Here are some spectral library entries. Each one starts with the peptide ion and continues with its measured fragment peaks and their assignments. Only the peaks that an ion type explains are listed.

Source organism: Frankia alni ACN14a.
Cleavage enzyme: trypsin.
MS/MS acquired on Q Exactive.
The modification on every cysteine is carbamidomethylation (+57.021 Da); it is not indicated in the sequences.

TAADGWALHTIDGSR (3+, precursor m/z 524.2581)
picco 110.072 int. 11 [imm H]
picco 115.087 int. 5 [AA-CO internal]
picco 143.081 int. 6 [AA internal]
picco 145.097 int. 100 [a2]
picco 155.081 int. 4 [b2-H2O]
picco 159.092 int. 18 [imm W]
picco 173.092 int. 57 [b2]
picco 175.121 int. 8 [y1]
picco 187.071 int. 5 [AD internal]
picco 244.109 int. 4 [GW internal]
picco 251.150 int. 3 [LH internal]
picco 315.146 int. 8 [GWA internal]
picco 319.172 int. 34 [y3]
picco 359.132 int. 7 [DGW internal]
picco 393.199 int. 16 [y7++]
picco 430.171 int. 9 [ADGW internal]
picco 434.199 int. 8 [y4]
picco 440.734 int. 4 [y8-H2O++]
picco 449.740 int. 5 [y8++]
picco 485.259 int. 9 [y9++]
picco 547.284 int. 10 [y5]
picco 578.297 int. 5 [y10++]
picco 597.806 int. 3 [y11-H2O++]
picco 606.809 int. 15 [y11++]
picco 648.332 int. 31 [y6]
picco 655.315 int. 4 [b13++]
picco 664.322 int. 9 [y12++]
picco 690.836 int. 5 [y13-H2O++]
picco 699.842 int. 17 [y13++]
picco 735.364 int. 3 [y14++]
picco 767.382 int. 6 [y7-H2O]
picco 785.391 int. 41 [y7]
picco 898.476 int. 19 [y8]
picco 969.515 int. 16 [y9]
Probability correct: 99%

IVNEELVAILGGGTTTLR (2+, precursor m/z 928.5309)
picco 175.119 int. 19 [y1]
picco 185.165 int. 12 [a2]
picco 213.160 int. 10 [b2]
picco 214.119 int. 4 [VN internal]
picco 226.083 int. 4 [NE-H2O internal]
picco 244.093 int. 19 [NE internal]
picco 284.197 int. 4 [LVA internal]
picco 288.203 int. 16 [y2]
picco 327.203 int. 8 [b3]
picco 343.162 int. 6 [VNE internal]
picco 355.125 int. 4 [NEE-H2O internal]
picco 372.178 int. 5 [EEL internal]
picco 373.135 int. 23 [NEE internal]
picco 456.246 int. 8 [b4]
picco 472.202 int. 8 [VNEE internal]
picco 486.220 int. 22 [NEEL internal]
picco 490.300 int. 5 [y4]
picco 557.295 int. 5 [a5]
picco 567.277 int. 5 [b5-H2O]
picco 568.262 int. 11 [b5-NH3]
picco 585.288 int. 29 [b5]
picco 591.345 int. 4 [y5]
picco 648.368 int. 9 [y6]
picco 681.351 int. 6 [b6-NH3]
picco 698.372 int. 14 [b6]
picco 705.389 int. 27 [y7]
picco 745.387 int. 4 [y8-NH3]
picco 762.411 int. 100 [y8]
picco 780.416 int. 5 [b7-NH3]
picco 797.441 int. 7 [b7]
picco 851.451 int. 6 [b8-NH3]
picco 858.464 int. 4 [y9-NH3]
picco 868.479 int. 14 [b8]
picco 875.495 int. 73 [y9]
picco 988.580 int. 45 [y10]
picco 1059.616 int. 79 [y11]
picco 1158.685 int. 38 [y12]
picco 1271.771 int. 19 [y13]
picco 1400.814 int. 8 [y14]
Probability correct: 99%